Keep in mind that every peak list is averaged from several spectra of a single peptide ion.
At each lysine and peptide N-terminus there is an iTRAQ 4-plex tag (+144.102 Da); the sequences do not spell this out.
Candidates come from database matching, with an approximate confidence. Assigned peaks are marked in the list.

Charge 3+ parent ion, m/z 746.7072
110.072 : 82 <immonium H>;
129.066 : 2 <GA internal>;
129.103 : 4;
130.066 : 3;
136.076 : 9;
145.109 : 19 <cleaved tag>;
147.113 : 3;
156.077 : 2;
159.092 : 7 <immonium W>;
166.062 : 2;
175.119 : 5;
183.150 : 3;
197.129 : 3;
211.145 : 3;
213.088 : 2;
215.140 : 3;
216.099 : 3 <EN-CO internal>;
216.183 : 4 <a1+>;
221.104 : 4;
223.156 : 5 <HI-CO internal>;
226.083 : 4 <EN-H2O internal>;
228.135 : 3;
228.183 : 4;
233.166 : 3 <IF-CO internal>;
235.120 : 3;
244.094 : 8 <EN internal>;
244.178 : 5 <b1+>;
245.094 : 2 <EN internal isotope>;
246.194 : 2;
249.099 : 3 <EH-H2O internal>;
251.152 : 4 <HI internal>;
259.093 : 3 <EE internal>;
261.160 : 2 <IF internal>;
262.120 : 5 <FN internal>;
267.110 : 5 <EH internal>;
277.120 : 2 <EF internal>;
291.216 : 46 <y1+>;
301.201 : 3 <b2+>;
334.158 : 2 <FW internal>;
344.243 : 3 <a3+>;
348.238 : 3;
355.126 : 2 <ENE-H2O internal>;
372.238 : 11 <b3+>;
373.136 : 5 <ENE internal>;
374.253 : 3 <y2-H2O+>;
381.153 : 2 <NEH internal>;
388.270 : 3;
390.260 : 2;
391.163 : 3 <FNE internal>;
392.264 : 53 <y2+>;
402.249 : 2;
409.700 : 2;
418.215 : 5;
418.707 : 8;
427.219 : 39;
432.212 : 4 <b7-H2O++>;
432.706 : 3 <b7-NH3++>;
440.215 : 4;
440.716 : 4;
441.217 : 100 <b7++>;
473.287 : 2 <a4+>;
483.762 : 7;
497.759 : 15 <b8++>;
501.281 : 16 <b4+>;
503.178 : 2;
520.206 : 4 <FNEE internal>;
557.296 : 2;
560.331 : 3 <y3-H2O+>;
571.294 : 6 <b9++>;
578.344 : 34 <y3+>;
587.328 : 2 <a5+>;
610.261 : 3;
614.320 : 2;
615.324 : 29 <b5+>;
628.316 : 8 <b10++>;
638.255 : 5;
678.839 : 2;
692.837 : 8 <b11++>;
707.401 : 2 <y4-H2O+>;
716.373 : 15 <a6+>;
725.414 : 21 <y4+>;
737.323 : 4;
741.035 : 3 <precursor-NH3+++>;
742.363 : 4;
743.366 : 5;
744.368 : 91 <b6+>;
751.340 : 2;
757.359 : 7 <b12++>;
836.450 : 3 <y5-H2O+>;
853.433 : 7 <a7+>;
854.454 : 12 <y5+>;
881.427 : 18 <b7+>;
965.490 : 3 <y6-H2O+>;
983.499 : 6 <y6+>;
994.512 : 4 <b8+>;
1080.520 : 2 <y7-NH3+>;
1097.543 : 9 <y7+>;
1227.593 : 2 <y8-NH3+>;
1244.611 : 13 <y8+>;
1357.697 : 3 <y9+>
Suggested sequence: VGAENEHIFNEEFWTK
How sure: 99%
Modifications: only the fixed ones
Molecular formula: C97[13C]6H148N24[15N]2O30
Cleavages seen: 15 of 15
Order not shown by the fragments: none

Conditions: The specimen is from Plasmodium falciparum. These are HCD spectra.